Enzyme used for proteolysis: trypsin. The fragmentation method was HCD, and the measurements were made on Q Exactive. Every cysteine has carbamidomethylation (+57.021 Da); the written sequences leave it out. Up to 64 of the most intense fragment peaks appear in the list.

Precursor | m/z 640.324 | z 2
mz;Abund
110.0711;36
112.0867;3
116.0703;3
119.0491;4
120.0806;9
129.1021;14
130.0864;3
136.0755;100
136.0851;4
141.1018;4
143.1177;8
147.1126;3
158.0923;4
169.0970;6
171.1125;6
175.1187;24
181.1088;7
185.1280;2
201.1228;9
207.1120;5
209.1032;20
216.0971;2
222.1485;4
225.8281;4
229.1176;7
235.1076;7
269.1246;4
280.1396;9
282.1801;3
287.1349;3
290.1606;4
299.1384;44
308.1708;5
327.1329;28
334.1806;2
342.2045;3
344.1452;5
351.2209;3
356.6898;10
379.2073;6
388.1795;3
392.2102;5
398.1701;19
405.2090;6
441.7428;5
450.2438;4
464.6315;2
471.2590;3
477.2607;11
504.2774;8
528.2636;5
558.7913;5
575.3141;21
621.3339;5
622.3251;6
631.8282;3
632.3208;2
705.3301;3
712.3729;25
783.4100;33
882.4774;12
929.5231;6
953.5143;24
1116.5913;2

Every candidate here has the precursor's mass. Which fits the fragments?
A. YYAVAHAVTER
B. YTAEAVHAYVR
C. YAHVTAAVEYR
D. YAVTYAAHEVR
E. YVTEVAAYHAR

Best fit: A
How many b and y ions match? 16 for A, 3 for B, 5 for C, 5 for D and 3 for E.

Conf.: almost certain, 99%
Explained peaks:
110.0711 H immonium
112.0867 R-NH3 immonium
136.0755 Y immonium
143.1177 AV-CO internal
158.0923 y1-NH3
171.1125 AV internal
175.1187 y1
181.1088 AH-CO internal
201.1228 VT internal
207.1120 YA-CO internal
209.1032 AH internal
235.1076 YA internal
280.1396 AHA internal
287.1349 y2-NH3
299.1384 a2
308.1708 VAH internal
327.1329 b2
356.6898 y6++
379.2073 AVAH internal
388.1795 y3-NH3
392.2102 y7++
398.1701 b3
405.2090 y3
441.7428 y8++
477.2607 y9++
504.2774 y4
558.7913 y10++
575.3141 y5
705.3301 b6
712.3729 y6
783.4100 y7
882.4774 y8
953.5143 y9